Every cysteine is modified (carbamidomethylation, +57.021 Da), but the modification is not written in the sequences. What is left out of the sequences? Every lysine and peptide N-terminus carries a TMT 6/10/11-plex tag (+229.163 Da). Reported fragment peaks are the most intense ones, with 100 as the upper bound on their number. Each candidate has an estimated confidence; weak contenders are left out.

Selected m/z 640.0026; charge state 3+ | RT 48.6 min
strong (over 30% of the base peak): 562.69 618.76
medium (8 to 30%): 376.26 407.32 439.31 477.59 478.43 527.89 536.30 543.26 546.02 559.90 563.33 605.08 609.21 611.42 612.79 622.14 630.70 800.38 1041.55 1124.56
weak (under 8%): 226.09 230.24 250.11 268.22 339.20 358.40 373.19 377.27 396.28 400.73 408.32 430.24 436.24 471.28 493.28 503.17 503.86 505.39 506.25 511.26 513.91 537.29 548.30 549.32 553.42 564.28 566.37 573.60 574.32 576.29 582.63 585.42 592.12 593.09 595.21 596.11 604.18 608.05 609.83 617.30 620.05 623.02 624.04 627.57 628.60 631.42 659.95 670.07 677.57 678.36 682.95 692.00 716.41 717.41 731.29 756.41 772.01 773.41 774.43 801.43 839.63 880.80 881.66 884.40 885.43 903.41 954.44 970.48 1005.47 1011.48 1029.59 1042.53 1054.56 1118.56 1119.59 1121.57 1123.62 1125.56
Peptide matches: {"RASM[+15.9949]ADAGLYTCK": "good, 90%"}
Chemical formula: C75[13C]8H138N20[15N]2O25S2
Share of listed intensity explained: 19%
Taxon: Mus musculus
Precursor neutral mass: 1916.986 Da
Residues whose order the peaks leave open: R1-D6, Y10-T11
Peak assignments: 376.26 (y1) | 377.27 (y1 isotope) | 439.31 (b6 2+ or b2-H2O) | 536.30 (y2) | 537.29 (y2 isotope) | 559.90 (b9 2+) | 800.38 (y4) | 801.43 (y4 isotope) | 970.48 (y6) | 1005.47 (b8) | 1041.55 (y7) | 1042.53 (y7 isotope) | 1118.56 (b9) | 1119.59 (b9 isotope)

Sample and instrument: Material from Mus musculus was analysed. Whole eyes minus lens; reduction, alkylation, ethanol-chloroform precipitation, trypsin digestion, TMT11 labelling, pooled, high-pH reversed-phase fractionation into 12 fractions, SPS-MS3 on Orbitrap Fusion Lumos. Digestion was done with trypsin. Note that the data were acquired on Orbitrap Fusion Lumos with CID fragmentation. Fragments were measured at unit resolution, so match them within 0.5 m/z.